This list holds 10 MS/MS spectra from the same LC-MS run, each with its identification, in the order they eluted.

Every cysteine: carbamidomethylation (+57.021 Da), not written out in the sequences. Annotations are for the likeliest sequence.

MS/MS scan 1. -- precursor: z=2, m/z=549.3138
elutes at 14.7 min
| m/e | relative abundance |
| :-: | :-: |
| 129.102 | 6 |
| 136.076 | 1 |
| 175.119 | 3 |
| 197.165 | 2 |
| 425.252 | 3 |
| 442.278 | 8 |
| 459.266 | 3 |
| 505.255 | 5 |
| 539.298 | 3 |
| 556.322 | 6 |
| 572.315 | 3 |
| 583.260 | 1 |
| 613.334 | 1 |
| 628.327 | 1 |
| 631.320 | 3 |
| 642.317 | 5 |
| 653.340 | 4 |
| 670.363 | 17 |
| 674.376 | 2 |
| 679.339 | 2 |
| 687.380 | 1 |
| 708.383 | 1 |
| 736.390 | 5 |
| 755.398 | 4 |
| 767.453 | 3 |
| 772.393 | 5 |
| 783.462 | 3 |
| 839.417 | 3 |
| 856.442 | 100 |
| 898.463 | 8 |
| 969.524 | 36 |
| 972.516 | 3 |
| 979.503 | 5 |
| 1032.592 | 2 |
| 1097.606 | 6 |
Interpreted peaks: 175.119 -> y1 | 442.278 -> y4 | 556.322 -> y5 | 670.363 -> y6 | 856.442 -> y7 | 969.524 -> y8 | 425.252 -> y4-NH3 | 539.298 -> y5-NH3 | 653.340 -> y6-NH3 | 839.417 -> y7-NH3
Top hit: KIWNNPGIR (confidence 0.99)

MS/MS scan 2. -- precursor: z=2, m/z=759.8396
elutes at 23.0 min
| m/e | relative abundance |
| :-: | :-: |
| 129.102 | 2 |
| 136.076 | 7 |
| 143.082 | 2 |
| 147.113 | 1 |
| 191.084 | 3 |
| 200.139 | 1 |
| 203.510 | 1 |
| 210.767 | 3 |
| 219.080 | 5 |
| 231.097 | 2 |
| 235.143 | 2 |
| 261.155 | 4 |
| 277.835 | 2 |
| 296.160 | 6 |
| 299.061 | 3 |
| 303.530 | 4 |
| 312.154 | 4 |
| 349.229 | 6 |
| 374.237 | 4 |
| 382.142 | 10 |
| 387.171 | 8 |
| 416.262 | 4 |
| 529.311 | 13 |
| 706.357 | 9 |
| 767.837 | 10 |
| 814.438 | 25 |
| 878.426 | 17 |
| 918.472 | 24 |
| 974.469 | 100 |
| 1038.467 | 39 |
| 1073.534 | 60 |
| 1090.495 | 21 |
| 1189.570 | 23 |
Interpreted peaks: 529.311 -> y5 | 1038.467 -> y9 | 219.080 -> b2 | 382.142 -> b3 | 814.438 -> y8-CH4SO | 974.469 -> y9-CH4SO | 1073.534 -> y10-CH4SO | 191.084 -> a2 | 136.076 -> imm Y
Top hit: SMYVCTTM[Oxidation]GPSLR (confidence 0.90)

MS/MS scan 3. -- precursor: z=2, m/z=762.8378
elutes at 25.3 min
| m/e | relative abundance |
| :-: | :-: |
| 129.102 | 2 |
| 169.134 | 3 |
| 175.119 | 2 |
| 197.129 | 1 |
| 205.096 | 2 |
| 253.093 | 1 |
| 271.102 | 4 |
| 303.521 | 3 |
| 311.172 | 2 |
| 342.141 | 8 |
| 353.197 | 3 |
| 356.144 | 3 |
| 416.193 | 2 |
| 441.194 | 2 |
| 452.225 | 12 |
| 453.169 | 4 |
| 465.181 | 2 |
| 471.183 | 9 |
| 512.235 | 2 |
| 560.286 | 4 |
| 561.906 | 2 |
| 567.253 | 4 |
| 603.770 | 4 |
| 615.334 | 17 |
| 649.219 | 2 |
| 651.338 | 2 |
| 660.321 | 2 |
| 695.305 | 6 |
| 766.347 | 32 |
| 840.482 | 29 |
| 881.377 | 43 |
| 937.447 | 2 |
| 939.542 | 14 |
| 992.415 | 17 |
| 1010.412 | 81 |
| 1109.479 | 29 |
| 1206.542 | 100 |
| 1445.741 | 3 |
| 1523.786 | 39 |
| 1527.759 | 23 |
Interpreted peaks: 175.119 -> y1 | 452.225 -> y3 | 567.253 -> y4 | 695.305 -> y5 | 766.347 -> y6 | 881.377 -> y7 | 441.194 -> y7++ | 1010.412 -> y8 | 1109.479 -> y9 | 1206.542 -> y10 | 603.770 -> y10++ | 205.096 -> b2 | 416.193 -> b4 | 992.415 -> y8-H2O | 169.134 -> int PV-CO | 197.129 -> int PV | 311.172 -> int NPV | 512.235 -> int PVEDA
Top hit: GFNPVEDAQDNYR (confidence 0.99)

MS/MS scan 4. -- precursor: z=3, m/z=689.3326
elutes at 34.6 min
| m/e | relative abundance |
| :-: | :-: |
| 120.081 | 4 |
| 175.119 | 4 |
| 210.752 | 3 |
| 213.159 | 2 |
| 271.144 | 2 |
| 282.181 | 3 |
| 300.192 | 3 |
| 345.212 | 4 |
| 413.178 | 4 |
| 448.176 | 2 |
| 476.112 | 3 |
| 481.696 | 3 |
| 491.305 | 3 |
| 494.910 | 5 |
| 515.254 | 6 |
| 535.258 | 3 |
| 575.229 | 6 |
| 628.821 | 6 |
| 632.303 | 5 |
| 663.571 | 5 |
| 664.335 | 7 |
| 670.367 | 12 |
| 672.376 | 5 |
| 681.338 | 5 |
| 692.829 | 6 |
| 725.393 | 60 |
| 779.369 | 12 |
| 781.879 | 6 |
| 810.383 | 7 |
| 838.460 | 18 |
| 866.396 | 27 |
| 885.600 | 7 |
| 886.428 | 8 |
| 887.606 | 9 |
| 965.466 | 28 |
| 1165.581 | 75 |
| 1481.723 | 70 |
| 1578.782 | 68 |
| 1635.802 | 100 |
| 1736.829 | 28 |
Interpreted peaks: 175.119 -> y1 | 535.258 -> y5 | 886.428 -> y8 | 692.829 -> y12++ | 1481.723 -> y13 | 1578.782 -> y14 | 1635.802 -> y15 | 1736.829 -> y16 | 413.178 -> b4-H2O | 120.081 -> imm F
Top hit: [Gln->pyro-Glu]-QAFTGPPENVRDHVMAASR (confidence 0.90)

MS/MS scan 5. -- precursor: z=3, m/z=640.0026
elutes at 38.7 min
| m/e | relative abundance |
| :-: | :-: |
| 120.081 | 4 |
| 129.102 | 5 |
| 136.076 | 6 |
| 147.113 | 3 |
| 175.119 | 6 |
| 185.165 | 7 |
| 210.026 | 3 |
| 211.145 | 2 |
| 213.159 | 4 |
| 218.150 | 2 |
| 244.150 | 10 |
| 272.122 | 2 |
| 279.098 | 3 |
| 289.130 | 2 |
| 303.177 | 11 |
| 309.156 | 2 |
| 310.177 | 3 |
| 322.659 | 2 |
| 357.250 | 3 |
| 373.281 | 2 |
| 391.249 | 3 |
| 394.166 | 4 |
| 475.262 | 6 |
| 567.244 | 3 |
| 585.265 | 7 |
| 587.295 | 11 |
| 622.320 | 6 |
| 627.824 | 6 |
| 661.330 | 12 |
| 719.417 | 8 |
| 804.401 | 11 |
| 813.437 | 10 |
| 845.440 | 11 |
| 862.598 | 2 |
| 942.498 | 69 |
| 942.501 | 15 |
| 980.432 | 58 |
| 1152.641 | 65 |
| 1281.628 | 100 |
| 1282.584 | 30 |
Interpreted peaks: 175.119 -> y1 | 475.262 -> y4 | 661.330 -> y6 | 845.440 -> y8 | 942.501 -> y9 | 1152.641 -> y11 | 213.159 -> b2 | 322.659 -> y6-NH3++ | 185.165 -> a2 | 136.076 -> imm Y
Top hit: LVYDSSTPLPALADGKDR (confidence 0.90)

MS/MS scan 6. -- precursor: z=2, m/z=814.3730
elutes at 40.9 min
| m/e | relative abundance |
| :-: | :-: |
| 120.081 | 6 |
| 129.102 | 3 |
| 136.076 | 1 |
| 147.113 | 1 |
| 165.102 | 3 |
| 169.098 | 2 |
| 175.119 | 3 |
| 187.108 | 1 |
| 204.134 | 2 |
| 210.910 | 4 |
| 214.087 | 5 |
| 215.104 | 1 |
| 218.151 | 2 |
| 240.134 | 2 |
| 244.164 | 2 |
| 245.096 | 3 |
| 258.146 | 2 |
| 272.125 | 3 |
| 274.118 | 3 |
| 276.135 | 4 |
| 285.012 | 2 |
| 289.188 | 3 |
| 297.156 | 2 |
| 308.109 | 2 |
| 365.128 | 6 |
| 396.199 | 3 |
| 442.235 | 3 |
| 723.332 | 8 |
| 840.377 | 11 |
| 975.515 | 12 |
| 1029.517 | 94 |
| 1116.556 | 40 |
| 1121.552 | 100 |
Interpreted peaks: 175.119 -> y1 | 1029.517 -> y8 | 1116.556 -> y9 | 308.109 -> b2 | 365.128 -> b3 | 120.081 -> imm F
Top hit: FCGFSPCIEQVQR (confidence 0.90)

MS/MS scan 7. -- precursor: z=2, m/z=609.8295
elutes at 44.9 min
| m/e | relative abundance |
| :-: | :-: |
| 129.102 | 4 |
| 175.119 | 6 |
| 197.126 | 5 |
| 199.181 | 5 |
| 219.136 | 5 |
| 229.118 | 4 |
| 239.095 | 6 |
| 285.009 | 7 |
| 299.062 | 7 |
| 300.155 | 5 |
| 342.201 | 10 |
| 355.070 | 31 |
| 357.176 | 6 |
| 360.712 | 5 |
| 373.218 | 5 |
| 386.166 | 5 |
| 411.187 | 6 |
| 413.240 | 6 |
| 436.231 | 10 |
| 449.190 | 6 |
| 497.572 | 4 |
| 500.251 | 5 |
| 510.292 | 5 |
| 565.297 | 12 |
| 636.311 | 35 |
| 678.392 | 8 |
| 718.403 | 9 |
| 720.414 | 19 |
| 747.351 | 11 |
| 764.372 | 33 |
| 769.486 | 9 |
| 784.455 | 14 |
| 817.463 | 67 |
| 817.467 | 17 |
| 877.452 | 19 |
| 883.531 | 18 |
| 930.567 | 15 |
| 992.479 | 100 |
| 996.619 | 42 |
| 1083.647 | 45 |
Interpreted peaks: 175.119 -> y1 | 436.231 -> y4 | 636.311 -> y6 | 764.372 -> y7 | 877.452 -> y8 | 992.479 -> y9 | 342.201 -> b3 | 747.351 -> y7-NH3 | 199.181 -> a2 | 357.176 -> int DLQ | 386.166 -> int QAEG
Top hit: ILDLQAEGFGR (confidence 0.99)

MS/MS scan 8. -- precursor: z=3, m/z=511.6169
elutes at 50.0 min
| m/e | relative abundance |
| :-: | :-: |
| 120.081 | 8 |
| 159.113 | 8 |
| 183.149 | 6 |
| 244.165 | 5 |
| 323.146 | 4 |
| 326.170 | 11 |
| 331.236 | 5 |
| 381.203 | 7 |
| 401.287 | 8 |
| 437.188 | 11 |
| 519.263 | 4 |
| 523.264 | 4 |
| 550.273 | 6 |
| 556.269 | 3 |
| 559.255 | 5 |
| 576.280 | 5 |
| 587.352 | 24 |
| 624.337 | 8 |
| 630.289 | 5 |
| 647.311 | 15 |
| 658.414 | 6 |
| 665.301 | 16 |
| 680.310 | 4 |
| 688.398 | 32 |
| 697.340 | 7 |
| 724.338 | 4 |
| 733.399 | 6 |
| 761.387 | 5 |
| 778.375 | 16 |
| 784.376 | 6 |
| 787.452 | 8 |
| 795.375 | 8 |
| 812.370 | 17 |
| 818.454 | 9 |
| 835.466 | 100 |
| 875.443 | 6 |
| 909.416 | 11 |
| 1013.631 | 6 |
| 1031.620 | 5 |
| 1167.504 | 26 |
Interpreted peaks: 331.236 -> y3 | 658.414 -> y6 | 787.452 -> y7 | 519.263 -> b4 | 576.280 -> b5 | 647.311 -> b6 | 559.255 -> b5-NH3 | 630.289 -> b6-NH3 | 120.081 -> imm F
Top hit: KFDQGAVEDLVALK (confidence 0.90)

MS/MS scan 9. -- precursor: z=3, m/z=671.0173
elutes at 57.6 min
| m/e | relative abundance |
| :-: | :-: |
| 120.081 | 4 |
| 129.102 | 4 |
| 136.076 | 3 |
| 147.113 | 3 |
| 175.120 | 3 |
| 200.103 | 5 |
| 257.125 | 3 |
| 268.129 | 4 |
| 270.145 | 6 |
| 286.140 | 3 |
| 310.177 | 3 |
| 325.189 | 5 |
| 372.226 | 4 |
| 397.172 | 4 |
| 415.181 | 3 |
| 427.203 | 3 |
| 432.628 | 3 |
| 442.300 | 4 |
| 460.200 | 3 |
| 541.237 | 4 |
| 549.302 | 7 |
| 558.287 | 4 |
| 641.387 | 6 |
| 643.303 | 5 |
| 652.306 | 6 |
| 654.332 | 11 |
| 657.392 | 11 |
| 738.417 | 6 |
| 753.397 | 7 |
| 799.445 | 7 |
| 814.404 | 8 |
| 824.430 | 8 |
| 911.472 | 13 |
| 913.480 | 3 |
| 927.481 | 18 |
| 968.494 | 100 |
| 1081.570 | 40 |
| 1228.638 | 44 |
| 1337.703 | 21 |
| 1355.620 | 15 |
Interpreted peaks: 175.120 -> y1 | 427.203 -> y3 | 541.237 -> y4 | 654.332 -> y5 | 753.397 -> y6 | 824.430 -> y7 | 911.472 -> y8 | 968.494 -> y9 | 1081.570 -> y10 | 1228.638 -> y11 | 200.103 -> b2 | 257.125 -> b3 | 286.140 -> int IGD | 120.081 -> imm F
Top hit: AQGAAIGDVFLGSAVINHDR (confidence 0.99)

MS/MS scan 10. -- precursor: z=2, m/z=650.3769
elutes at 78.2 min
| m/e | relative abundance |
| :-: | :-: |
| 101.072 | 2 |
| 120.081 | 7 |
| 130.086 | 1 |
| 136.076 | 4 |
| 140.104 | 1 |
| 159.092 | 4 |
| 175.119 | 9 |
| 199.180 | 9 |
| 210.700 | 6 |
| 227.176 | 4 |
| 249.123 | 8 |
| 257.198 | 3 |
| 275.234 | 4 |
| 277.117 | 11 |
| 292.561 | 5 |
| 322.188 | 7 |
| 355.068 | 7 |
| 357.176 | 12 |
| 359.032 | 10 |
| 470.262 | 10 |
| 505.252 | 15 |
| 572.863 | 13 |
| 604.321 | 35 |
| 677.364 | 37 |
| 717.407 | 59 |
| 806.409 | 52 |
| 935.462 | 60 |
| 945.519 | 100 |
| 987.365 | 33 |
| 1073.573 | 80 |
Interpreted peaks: 175.119 -> y1 | 505.252 -> y4 | 604.321 -> y5 | 717.407 -> y6 | 945.519 -> y8 | 1073.573 -> y9 | 227.176 -> b2 | 470.262 -> b4 | 199.180 -> a2 | 357.176 -> int LQD | 101.072 -> imm Q
Top hit: LLQDLLVQAMR (confidence 0.99)

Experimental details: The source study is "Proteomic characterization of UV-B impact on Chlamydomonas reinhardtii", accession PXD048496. The sample under study is from Chlamydomonas reinhardtii. Cells disrupted with glass beads; membrane-enriched pellet solubilized in SDS/Laemmli, stacked in NuPAGE gel, in-gel trypsin digestion; nanoLC-MS/MS on a C18 column with 120-min gradient, Q Exactive HF, label-free. Conditions of this sample: material: cells, membrane-enriched pellet; treatment: UV-B; time: 16 h; medium: High Salt Medium. Digest: trypsin. Spectra were acquired on Q Exactive HF.